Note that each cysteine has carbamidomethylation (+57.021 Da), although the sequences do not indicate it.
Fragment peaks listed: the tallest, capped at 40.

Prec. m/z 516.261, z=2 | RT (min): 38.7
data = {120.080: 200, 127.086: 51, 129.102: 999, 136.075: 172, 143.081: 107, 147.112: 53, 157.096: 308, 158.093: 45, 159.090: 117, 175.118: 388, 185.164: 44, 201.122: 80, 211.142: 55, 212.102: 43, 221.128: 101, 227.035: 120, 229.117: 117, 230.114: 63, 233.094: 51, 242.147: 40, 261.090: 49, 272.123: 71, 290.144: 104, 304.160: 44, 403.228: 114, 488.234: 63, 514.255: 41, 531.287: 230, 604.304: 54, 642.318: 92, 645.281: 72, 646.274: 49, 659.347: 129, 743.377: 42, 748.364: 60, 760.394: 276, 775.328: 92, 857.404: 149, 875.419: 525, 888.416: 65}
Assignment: (+43.01)-IDTQQLDR (90%)
Elemental formula: C41H70N14O17; Monoisotopic mass: 1030.5043 Da; Explained intensity: 70%; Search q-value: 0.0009; From protein: Pericentriolar material 1 protein (PCM1, Q15154); Position in protein: 1588-1595; Species: Homo sapiens; Observed mass: 1030.507 Da
Fragment matches: y1 = 175.118, y2 = 290.144, y3 = 403.228, y4 = 531.287, y5 = 659.347, y6 = 760.394, y7 = 875.419, b1 = 157.096, b2 = 272.123, b7 = 857.404, y1-NH3 = 158.093, y4-NH3 = 514.255, y5-NH3 = 642.318, y6-NH3 = 743.377, a1 = 129.102, internal LD-CO = 201.122, internal TQ-H2O = 212.102, internal LD = 229.117, internal TQ = 230.114, internal QL = 242.147

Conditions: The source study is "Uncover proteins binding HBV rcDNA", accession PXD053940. organism=Homo sapiens. Experimental condition: strain: HepG2-NTCP-K7; material: cell extract; time: 5 min; extract: streptavidin bead pull-down, urea elution. Peptides were generated by digestion with trypsin. The instrument in this experiment was Orbitrap Exploris 480; ions were fragmented by HCD.